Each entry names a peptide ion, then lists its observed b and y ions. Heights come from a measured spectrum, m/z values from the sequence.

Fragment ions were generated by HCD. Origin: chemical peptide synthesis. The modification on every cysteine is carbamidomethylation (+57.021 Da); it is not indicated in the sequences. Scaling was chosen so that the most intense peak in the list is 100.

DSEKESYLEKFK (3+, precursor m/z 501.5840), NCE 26
147.11 33 y1
203.07 16 b2
211.64 4 y3²⁺
276.16 10 y4²⁺
294.18 15 y2
332.71 43 y5²⁺
338.64 4 b6²⁺
414.24 12 y6²⁺
422.28 22 y3
457.75 19 y7²⁺
460.20 5 b4
522.27 8 y8²⁺
551.32 100 y4
586.32 29 y9²⁺
589.25 7 b5
650.84 42 y10²⁺
664.40 59 y5
676.28 47 b6
678.82 4 b11²⁺
694.36 19 y11²⁺
839.34 46 b7

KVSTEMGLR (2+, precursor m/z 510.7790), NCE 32
175.12 6 y1
228.17 8 b2
288.20 1 y2
315.20 2 b3
345.22 3 y3
476.26 8 y4
545.29 4 b5
605.31 5 y5
706.36 10 y6
793.39 100 y7
846.44 1 b8
892.46 40 y8

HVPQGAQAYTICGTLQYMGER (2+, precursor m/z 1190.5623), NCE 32
175.12 12 y1
237.13 97 b2
361.18 15 y3
462.25 2 b4
492.22 12 y4
590.30 4 b6
655.29 17 y5
718.36 3 b7
783.35 12 y6
789.40 6 b8
896.43 9 y7
952.46 4 b9
997.48 5 y8
1023.97 2 y18²⁺
1054.50 26 y9
1072.50 100 y19²⁺
1122.03 2 y20²⁺
1166.60 3 b11
1214.53 49 y10
1326.63 2 b12
1327.61 31 y11
1428.66 48 y12
1591.72 33 y13
1662.76 25 y14
1790.82 16 y15
1861.86 5 y16
1918.88 15 y17

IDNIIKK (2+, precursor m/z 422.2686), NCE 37
147.11 22 y1
229.12 24 b2
275.21 61 y2
308.21 1 y5²⁺
343.16 100 b3
365.73 2 y6²⁺
388.29 32 y3
456.25 11 b4
501.38 9 y4
615.42 23 y5
730.45 50 y6

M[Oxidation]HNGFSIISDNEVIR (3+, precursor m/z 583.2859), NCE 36
175.12 18 y1
285.10 19 b2
288.20 8 y2
345.64 3 b6²⁺
387.27 14 y3
399.14 7 b3
456.17 7 b4
516.31 9 y4
603.23 15 b5
630.36 40 y5
690.27 22 b6
745.38 23 y6
803.35 17 b7
832.42 100 y7
916.43 1 b8
945.50 29 y8

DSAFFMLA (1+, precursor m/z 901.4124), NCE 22
274.10 2 b3
334.18 2 y3
421.17 10 b4
481.25 15 y4
568.24 33 b5
628.32 5 y5
699.28 73 b6
812.36 100 b7

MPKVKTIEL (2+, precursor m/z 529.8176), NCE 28
132.10 27 y1
229.10 7 b2
261.14 8 y2
357.20 6 b3
399.75 4 b7²⁺
415.77 26 y7²⁺
456.26 10 b4
464.30 100 y8²⁺
584.36 7 b5
603.37 14 y5
702.44 17 y6
798.49 15 b7
830.53 29 y7
927.59 51 y8

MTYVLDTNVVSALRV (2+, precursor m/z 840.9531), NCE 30
233.10 18 b2
274.19 9 y2
387.27 5 y3
396.16 47 b3
458.31 8 y4
495.23 25 b4
545.34 29 y5
608.31 2 b5
644.41 34 y6
723.34 3 b6
743.48 14 y7
857.52 21 y8
958.57 39 y9
1037.50 4 b9
1073.59 80 y10
1186.68 100 y11
1285.75 25 y12
1448.81 10 y13

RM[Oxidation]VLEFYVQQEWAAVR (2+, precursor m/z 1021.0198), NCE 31
175.12 100 y1
274.19 8 y2
345.22 7 y3
602.34 63 y5
645.34 12 b5
655.83 9 b10²⁺
720.35 9 b11²⁺
731.38 7 y6
813.39 10 b12²⁺
848.91 10 b13²⁺
987.50 19 y8
1054.54 14 b8
1086.57 11 y9
1182.60 12 b9
1249.63 19 y10
1396.70 43 y11
1439.70 13 b11
1525.74 15 y12
1638.83 14 y13
1737.90 16 y14
1884.93 7 y15

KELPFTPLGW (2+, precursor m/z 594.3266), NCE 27
205.10 53 y1
258.14 6 b2
262.12 89 y2
358.70 2 b6²⁺
371.23 73 b3
375.20 6 y3
407.23 3 b7²⁺
468.28 6 b4
472.26 100 y4
492.28 3 b9²⁺
573.30 23 y5
615.35 17 b5
716.40 74 b6
720.37 3 y6
813.45 5 b7
817.42 62 y7
926.53 86 b8
930.51 6 y8
983.56 64 b9

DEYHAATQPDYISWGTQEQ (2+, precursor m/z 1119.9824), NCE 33
147.08 42 y1
245.08 7 b2
276.12 17 y2
404.18 10 y3
545.20 84 b4
616.24 100 b5
687.27 86 b6
748.33 13 y6
788.32 42 b7
835.36 11 y7
916.38 82 b8
1128.46 24 b10
1291.52 13 b11
1404.61 16 b12

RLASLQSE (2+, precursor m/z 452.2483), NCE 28
148.06 34 y1
235.09 71 y2
270.19 1 b2
271.18 2 b5²⁺
341.23 4 b3
363.15 2 y3
378.72 3 b7²⁺
428.26 26 b4
541.35 64 b5
669.40 100 b6
756.44 18 b7

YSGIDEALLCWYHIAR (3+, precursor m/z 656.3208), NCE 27
175.12 5 y1
246.16 9 y2
251.10 25 b2
308.12 10 b3
359.24 9 y3
421.21 4 b4
423.22 2 y6²⁺
496.30 13 y4
503.24 11 y7²⁺
536.24 2 b5
559.78 17 y8²⁺
616.32 16 y9²⁺
651.84 25 y10²⁺
659.36 12 y5
716.36 20 y11²⁺
736.31 2 b7
773.88 92 y12²⁺
830.42 14 y13²⁺
845.44 14 y6
849.40 1 b8
858.93 100 y14²⁺
902.45 73 y15²⁺
1005.47 31 y7
1118.56 19 y8
1231.64 7 y9
1302.68 5 y10